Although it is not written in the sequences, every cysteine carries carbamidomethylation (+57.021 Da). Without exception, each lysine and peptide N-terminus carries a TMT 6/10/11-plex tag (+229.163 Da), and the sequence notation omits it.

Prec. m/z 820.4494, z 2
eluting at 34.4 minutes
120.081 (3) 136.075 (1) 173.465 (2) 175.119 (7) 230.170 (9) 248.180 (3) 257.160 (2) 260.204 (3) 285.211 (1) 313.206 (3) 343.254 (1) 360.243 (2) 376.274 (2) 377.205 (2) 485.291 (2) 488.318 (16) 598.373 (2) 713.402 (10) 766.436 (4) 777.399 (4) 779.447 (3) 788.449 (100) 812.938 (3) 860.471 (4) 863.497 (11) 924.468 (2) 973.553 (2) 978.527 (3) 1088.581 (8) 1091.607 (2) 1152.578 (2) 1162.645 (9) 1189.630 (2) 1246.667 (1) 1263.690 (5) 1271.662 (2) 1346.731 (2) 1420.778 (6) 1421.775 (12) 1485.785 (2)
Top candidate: M[Oxidation]TALDFIDTIVR
Posterior probability: 99%
Elemental formula: C70[13C]4H123N16[15N]O22S; Calculated mass: 1638.8854 Da; Backbone bonds with an ion: 8 of 11; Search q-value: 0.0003; Organism: Chaetomium thermophilum; Precursor neutral mass: 1638.884 Da
Assigned peaks:
  120.081 immonium F
  175.119 y(1)
  230.170 intact tag
  257.160 y(2)-NH3
  377.205 b(1)
  485.291 b(3)-CH4SO
  488.318 y(4)
  598.373 b(4)-CH4SO
  713.402 b(5)-CH4SO
  777.399 b(5)
  788.449 parent-CH4SO 2+
  860.471 b(6)-CH4SO
  863.497 y(7)
  924.468 b(6)
  973.553 b(7)-CH4SO
  978.527 y(8)
  1088.581 b(8)-CH4SO
  1091.607 y(9)
  1152.578 b(8)
  1162.645 y(10)
  1189.630 b(9)-CH4SO
  1246.667 y(11)-NH3
  1263.690 y(11)

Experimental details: Material from Thermochaetoides thermophila was analysed. Experimental condition: strain: CGMCC 3.17990; material: mycelium; medium: CCM medium; time: 3 days growth; temperature: 30, 50 and 55 °C mixed in one TMT set; fraction: 12. Digestion protease: trypsin. Mass spectrometer Q Exactive Plus, fragmentation HCD.